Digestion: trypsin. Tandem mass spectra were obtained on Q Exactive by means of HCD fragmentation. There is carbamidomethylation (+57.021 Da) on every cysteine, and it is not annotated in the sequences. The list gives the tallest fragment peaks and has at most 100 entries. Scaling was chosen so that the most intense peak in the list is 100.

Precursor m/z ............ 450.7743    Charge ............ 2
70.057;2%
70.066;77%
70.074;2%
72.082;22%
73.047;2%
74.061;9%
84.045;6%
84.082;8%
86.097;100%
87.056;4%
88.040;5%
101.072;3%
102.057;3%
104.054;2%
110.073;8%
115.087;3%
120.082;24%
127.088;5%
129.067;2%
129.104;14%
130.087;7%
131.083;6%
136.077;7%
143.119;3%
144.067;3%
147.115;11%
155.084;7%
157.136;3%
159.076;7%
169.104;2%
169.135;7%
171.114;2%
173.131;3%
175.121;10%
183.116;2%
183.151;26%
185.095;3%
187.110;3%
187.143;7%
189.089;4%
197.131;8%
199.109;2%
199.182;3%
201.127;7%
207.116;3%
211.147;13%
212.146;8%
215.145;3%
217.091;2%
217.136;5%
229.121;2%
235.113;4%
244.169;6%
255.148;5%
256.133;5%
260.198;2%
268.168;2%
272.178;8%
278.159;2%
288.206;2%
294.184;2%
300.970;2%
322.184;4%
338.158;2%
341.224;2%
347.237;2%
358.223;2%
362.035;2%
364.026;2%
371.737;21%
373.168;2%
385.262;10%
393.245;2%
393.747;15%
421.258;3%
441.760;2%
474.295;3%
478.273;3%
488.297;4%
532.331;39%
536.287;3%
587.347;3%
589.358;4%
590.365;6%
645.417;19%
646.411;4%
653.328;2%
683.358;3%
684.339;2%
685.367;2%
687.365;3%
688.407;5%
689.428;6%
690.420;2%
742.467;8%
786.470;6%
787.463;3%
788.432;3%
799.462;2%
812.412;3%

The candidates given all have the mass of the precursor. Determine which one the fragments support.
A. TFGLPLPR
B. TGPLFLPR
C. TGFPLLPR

The peptide is TGPLFLPR (B).

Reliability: 95%
Fragment assignments: 70.066: immonium P, 74.061: a(1), 86.097: immonium L/I, 120.082: immonium F, 127.088: int GP-CO, 131.083: a(2), 155.084: int GP, 159.076: b(2), 175.121: y(1), 183.151: int PL-CO, 211.147: int PL, 255.148: y(2)-NH3, 256.133: b(3), 268.168: int GPL, 272.178: y(2), 371.737: y(6)^2, 385.262: y(3), 532.331: y(4), 645.417: y(5), 742.467: y(6)